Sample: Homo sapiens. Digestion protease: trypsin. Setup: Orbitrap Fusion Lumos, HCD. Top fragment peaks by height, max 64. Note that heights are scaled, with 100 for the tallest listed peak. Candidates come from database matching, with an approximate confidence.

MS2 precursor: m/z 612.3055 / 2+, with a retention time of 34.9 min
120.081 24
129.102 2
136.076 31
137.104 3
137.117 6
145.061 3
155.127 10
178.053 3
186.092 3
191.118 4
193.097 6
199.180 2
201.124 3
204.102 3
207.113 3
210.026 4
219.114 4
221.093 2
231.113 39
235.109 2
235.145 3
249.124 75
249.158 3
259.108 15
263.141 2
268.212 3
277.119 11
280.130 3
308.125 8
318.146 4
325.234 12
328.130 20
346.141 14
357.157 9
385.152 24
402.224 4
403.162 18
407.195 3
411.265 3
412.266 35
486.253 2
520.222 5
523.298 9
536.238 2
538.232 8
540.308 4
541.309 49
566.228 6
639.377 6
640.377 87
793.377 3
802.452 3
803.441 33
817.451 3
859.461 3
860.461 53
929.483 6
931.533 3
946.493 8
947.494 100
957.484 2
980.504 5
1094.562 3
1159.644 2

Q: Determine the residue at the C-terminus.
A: K (lysine).

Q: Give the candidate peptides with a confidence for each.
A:
1. EFSGYVESGLK(+8) (0.99)

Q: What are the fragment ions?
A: 947.49 y9, 640.38 y6, 249.12 a2, 860.46 y8, 541.31 y5, 412.27 y4, 803.44 y7, 136.08 immonium Y, 120.08 immonium F, 403.16 b4-18, 259.11 b2-18, 346.14 b3-18, 325.23 y3, 277.12 b2, 155.13 y1, 523.30 y5-18, 308.13 internal SGY, 566.23 b5-18, 193.10 internal GY-28, 137.12 y1-18, 929.48 y9-18, 402.22 y7(2+), 268.21 y2, 145.06 internal SG, 235.15 internal YV-28, 1094.56 y10, 407.20 internal SGYV, 207.11 internal FS-28, 263.14 internal YV, 221.09 internal GY, 235.11 internal FS

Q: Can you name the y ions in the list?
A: y1, y2, y3, y4, y5, y6, y7, y8, y9 and y10.